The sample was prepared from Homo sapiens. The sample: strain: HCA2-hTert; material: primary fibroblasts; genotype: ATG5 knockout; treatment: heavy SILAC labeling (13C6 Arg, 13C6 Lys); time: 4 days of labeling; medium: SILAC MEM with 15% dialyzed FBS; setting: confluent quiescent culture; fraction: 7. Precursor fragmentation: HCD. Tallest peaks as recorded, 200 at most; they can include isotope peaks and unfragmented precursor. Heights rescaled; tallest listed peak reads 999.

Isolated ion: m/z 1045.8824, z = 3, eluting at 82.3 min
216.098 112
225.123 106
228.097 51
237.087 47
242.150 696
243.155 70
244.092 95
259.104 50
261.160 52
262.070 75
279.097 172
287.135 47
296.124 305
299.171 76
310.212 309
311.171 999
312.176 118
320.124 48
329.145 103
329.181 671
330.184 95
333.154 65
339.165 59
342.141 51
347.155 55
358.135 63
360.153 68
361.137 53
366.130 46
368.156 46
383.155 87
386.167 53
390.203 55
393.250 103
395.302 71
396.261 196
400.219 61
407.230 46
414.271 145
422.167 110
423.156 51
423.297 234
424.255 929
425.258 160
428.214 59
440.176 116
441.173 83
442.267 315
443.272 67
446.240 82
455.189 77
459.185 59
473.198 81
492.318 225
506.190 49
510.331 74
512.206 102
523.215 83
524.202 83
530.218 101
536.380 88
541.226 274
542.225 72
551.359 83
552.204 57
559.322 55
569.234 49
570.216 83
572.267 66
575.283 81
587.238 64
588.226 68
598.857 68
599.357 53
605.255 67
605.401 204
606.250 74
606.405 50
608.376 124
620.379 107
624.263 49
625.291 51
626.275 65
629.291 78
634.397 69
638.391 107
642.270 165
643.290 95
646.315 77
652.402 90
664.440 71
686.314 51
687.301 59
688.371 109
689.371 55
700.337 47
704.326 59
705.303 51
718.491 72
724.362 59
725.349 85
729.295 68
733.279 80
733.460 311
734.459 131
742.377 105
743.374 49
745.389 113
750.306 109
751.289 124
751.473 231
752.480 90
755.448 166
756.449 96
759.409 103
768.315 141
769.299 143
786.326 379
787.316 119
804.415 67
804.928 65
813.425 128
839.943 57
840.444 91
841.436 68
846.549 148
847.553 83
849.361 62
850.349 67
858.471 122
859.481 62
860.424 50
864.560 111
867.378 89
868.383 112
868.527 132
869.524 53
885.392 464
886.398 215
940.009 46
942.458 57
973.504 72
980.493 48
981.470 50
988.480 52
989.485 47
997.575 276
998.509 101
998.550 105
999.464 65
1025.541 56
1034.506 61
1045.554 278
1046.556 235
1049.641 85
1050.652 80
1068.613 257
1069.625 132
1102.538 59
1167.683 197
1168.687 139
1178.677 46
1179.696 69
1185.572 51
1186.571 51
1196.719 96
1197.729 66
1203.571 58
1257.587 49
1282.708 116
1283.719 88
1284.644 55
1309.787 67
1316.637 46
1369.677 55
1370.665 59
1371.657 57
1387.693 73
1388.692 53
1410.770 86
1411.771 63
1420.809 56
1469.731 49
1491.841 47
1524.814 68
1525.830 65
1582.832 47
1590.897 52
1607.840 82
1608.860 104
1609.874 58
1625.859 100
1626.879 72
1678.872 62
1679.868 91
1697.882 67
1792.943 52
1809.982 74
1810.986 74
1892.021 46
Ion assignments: 296.124 is y2; 383.155 is y3; 440.176 is y4; 541.226 is y5; 642.270 is y6; 729.295 is y7; 786.326 is y8; 885.392 is y9; 242.150 is b2; 329.181 is b3; 442.267 is b4; 652.402 is b6; 751.473 is b7; 864.560 is b8; 1049.641 is b10; 1196.719 is b11; 1309.787 is b12; 279.097 is y2-NH3; 366.130 is y3-NH3; 422.167 is y4-H2O; 423.156 is y4-NH3; 523.215 is y5-H2O; 524.202 is y5-NH3; 624.263 is y6-H2O; 768.315 is y8-H2O; 769.299 is y8-NH3; 867.378 is y9-H2O; 225.123 is b2-NH3; 311.171 is b3-H2O; 424.255 is b4-H2O; 634.397 is b6-H2O; 733.460 is b7-H2O; 846.549 is b8-H2O; 1178.677 is b11-H2O; 1420.809 is b13-H2O; 1491.841 is b14-H2O; 414.271 is a4; 216.098 is internal QS; 244.092 is internal DQ; 259.104 is internal GSN; 261.160 is internal FL; 287.135 is internal NTA; 299.171 is internal IGQ; 310.212 is internal PLV; 333.154 is internal GQF; 347.155 is internal GSTT; 358.135 is internal DQN; 360.153 is internal TGSN; 390.203 is internal FLE; 400.219 is internal NTAI; 423.297 is internal IPLV; 446.240 is internal IGQF; 459.185 is internal DQNT; 608.376 is internal PLVIGQ; 243.155 is b2 isotope; 312.176 is b3-H2O isotope; 330.184 is b3 isotope; 425.258 is b4-H2O isotope; 443.272 is b4 isotope; 542.225 is y5 isotope; 734.459 is b7-H2O isotope; 752.480 is b7 isotope; 847.553 is b8-H2O isotope; 886.398 is y9 isotope; 1050.652 is b10 isotope; 1197.729 is b11 isotope
Assignment: IQSIPLVIGQFLEAVDQNTAIVGSTTGSNY - 0.99
Modified residues: none
Monoisotopic mass: 3134.6136 Da
Precursor mass error: +3.8 ppm
Protein match: 26S proteasome regulatory subunit 6B (PSMC4, P43686)
Location: 82-111
Observed mass: 3134.625 Da